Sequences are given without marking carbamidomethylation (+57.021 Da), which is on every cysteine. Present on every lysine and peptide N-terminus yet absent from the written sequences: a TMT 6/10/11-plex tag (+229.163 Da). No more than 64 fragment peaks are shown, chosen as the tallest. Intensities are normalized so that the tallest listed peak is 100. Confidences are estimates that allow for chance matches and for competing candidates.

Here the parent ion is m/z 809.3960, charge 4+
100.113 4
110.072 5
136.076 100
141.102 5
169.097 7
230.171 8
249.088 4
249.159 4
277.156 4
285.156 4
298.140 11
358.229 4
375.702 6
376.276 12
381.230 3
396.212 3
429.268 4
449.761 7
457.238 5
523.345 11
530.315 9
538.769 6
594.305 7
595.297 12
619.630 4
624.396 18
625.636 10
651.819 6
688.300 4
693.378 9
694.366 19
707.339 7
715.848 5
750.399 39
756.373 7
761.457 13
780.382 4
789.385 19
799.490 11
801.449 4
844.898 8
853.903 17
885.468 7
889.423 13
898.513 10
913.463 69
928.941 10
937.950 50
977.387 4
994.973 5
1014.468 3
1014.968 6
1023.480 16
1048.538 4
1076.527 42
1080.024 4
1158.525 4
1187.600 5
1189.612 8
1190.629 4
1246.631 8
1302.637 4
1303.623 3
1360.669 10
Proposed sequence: QATYGYYLGNPAEFQDSSDHHTFK, probability 99%
PTMs: only the fixed ones | Formula: C141[13C]8H210N34[15N]2O45 | Bond coverage: 21 of 23 | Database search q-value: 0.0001 | Taxon: Rattus norvegicus | Observed mass: 3233.555 Da | Order not fixed by the main ion series: S17-D19
Matched peaks:
100.113 4 ?
110.072 5 imm H
136.076 100 imm Y
141.102 5 internal PA-CO
169.097 7 internal PA
230.171 8 intact tag
249.088 4 ?
249.159 4 internal YL-CO
277.156 4 internal YL
285.156 4 internal LGN
298.140 11 internal PAE
358.229 4 b1
375.702 6 ?
376.276 12 y1
381.230 3 y4 2+
396.212 3 ?
429.268 4 b2
449.761 7 y5 2+
457.238 5 ?
523.345 11 y2
530.315 9 b3
538.769 6 ?
594.305 7 y8 2+
595.297 12 ?
619.630 4 ?
624.396 18 y3
625.636 10 y14 3+
651.819 6 y9 2+
688.300 4 internal PAEFQD
693.378 9 b4
694.366 19 ?
707.339 7 y10-NH3 2+
715.848 5 y10 2+
750.399 39 b5
756.373 7 ?
761.457 13 y4
780.382 4 y11-H2O 2+
789.385 19 y11 2+
799.490 11 ?
801.449 4 ?
844.898 8 y12-H2O 2+
853.903 17 y12 2+
885.468 7 a6
889.423 13 y13 2+
898.513 10 y5
913.463 69 b6
928.941 10 y14-H2O 2+
937.950 50 y14 2+
977.387 4 ?
994.973 5 y15 2+
1014.468 3 y16-H2O 2+
1014.968 6 y16-NH3 2+
1023.480 16 y16 2+
1048.538 4 a7
1076.527 42 b7
1080.024 4 y17 2+
1158.525 4 ?
1187.600 5 y8
1189.612 8 b8
1190.629 4 ?
1246.631 8 b9
1302.637 4 y9
1303.623 3 ?
1360.669 10 b10

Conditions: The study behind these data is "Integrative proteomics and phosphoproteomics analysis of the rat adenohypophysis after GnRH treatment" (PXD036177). The sample was prepared from Rattus norvegicus. Sample details: material: adenohypophysis; multiplexed conditions: negative control and GnRH (gonadorelin) treated. Peptides were produced with trypsin as the protease. Mass spectrometer Q Exactive HF, fragmentation HCD.